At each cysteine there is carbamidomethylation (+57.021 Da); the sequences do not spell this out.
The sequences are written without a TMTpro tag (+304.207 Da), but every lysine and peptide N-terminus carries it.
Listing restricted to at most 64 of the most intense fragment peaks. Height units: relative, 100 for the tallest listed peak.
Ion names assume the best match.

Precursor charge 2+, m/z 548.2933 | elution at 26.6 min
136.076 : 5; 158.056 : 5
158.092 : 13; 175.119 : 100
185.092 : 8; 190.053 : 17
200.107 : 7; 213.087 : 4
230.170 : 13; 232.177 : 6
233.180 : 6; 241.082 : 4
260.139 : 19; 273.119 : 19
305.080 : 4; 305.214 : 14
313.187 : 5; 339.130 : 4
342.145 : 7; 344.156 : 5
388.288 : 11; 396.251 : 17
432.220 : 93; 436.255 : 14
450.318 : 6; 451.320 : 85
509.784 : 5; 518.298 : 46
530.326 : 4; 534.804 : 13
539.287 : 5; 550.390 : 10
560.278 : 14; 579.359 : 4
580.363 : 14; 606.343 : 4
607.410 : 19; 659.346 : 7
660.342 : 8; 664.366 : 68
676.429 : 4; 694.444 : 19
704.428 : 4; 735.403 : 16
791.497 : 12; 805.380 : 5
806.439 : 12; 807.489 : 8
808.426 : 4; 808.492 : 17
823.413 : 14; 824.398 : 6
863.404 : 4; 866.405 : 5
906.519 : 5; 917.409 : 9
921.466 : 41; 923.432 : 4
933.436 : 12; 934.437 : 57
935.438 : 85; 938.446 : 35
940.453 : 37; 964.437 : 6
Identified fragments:
mz,ion
175.119,y_1 +R
432.220,y_4 +AAD
436.255,b_1 +M
664.366,b_3 +VE
735.403,b_4 +A
806.439,b_5 +A
921.466,b_6 +D
158.092,y_1-NH3
273.119,y_2-NH3
344.156,y_3-NH3
539.287,p-H2O 2+
305.214,intact tag
Hits: {"MVEAADR": 0.95}
PTMs: only the fixed ones; Chemical formula: C39[13C]7H79N11[15N]2O15S; Intensity explained: 35%; Cleavages seen: 5 of 6; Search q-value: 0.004; Organism: Mus musculus; Observed mass: 1094.572 Da; Peptide ends: one end was not made by the enzyme

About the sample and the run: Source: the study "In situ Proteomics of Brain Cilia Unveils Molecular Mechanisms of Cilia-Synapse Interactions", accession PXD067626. The sample analysed here came from Mus musculus. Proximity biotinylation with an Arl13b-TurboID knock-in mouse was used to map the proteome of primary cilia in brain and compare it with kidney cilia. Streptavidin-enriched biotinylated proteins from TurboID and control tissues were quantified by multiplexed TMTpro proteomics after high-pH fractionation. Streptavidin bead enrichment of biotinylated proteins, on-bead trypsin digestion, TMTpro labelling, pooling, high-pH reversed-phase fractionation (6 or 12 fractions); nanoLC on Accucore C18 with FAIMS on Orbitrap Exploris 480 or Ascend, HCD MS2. Recorded for this sample: extract: streptavidin-enriched biotinylated proteins; fraction: fraction 3. The digestion used trypsin. Precursors were fragmented using HCD.